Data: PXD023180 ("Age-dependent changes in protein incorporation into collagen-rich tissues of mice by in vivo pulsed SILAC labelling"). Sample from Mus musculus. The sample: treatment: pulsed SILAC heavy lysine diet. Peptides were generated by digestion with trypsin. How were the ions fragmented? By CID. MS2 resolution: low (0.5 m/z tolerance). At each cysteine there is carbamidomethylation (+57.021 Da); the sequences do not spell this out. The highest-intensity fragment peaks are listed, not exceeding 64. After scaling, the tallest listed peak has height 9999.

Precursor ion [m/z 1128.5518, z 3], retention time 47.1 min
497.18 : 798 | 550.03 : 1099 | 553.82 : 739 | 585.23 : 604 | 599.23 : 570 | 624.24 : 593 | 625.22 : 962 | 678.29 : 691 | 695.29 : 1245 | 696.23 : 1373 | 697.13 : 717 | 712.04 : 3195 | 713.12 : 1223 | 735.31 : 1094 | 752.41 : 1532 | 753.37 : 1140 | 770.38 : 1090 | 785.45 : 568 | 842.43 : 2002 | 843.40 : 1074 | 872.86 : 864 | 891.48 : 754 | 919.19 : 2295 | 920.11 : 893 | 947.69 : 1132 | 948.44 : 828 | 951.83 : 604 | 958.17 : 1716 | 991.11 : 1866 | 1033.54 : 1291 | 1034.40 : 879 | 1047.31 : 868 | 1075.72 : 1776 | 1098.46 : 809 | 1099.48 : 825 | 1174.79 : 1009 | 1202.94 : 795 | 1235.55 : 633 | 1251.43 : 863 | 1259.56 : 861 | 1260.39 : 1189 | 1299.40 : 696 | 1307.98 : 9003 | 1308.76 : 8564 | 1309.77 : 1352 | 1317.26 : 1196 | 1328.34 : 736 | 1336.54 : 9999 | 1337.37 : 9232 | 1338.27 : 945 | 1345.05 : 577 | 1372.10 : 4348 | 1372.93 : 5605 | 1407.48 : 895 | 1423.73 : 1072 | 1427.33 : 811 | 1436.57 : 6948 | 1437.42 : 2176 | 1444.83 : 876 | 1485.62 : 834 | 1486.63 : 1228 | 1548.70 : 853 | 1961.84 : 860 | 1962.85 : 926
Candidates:
#1 GNDGAVGAAGPP[+15.9949]GPTGPTGPP[+15.9949]GFPGAVGAKGEAGPQGAR (0.30)
#2 none of these (0.70)
Measured neutral mass: 3382.634 Da
Annotated peaks:
ion	m/z
b6-NH3	497.18
y12^2	550.03
y6	585.23
y13^2	599.23
b8-H2O	624.24
b8-NH3	625.22
b9-H2O or b17^2	695.29
b9-NH3	696.23
b9-NH3 13C	697.13
y16^2	712.04
b10-H2O	752.41
b10	770.38
y9	842.43
y9 13C	843.40
y30^3	891.48
y20^2	919.19
y21^2	947.69
y36^3	1033.54
y12	1098.46
y27^2	1202.94
b15	1235.55
y28^2	1259.56
y29^2	1307.98
y30^2	1336.54
y31^2	1372.10
y32^2	1407.48
y34^2	1485.62
b23	1961.84
b23 13C	1962.85